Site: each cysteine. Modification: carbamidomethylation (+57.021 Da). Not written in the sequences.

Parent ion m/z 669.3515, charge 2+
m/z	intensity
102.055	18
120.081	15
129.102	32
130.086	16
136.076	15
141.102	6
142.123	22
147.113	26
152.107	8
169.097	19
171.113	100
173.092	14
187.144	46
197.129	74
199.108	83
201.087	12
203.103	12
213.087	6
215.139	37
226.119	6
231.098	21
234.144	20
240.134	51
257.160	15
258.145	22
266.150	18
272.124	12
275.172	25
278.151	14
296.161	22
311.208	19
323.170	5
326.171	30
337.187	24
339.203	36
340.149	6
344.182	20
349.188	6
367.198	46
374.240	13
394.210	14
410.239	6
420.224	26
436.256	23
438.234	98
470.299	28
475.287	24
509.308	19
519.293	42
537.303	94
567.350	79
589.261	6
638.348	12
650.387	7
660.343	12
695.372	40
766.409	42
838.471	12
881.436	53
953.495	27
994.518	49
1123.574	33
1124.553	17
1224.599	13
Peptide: LTELDAGYTVQK
Assignment confidence: firm, 99%
Modified residues: none | Chemical formula: C59H96N14O21 | Calculated mass: 1336.6874 Da | Precursor error: +0.7 ppm | Cleavages seen: 11 of 11 | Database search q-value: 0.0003 | Taxon: Bacillus amyloliquefaciens | Measured neutral mass: 1336.688 Da | Order taken from the database: none
Peak assignments: 197.129: b2-18, 881.436: y8, 994.518: y9, 187.144: a2, 766.409: y7, 695.372: y6, 215.139: b2, 1123.574: y10, 129.102: y1-18, 326.171: b3-18, 147.113: y1, 275.172: y2, 475.287: y4, 258.145: y2-17, 344.182: b3, 102.055: imm E, 130.086: y1-17, 257.160: y2-18, 136.076: imm Y, 1224.599: y11, 374.240: y3, 660.343: precursor-18^2+, 638.348: y5

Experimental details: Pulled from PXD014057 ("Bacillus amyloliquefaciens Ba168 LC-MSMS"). In terms of species, the sample is from Bacillus amyloliquefaciens. Shotgun proteomic profiling of the secreted proteins of the biocontrol strain Bacillus amyloliquefaciens Ba168 to identify antimicrobial proteins active against apple blue mold (Penicillium expansum). A single culture supernatant protein sample was analysed; no comparative groups. Experimental condition: strain: Ba168 (CGMCC 6462); material: culture supernatant proteins; medium: inorganic nitrogen medium (glucose, ammonium sulfate); time: 72 h; extract: ammonium sulfate precipitate, tryptic digest. Proteins were subjected to digestion with trypsin. The experiment used Q Exactive as its mass spectrometer.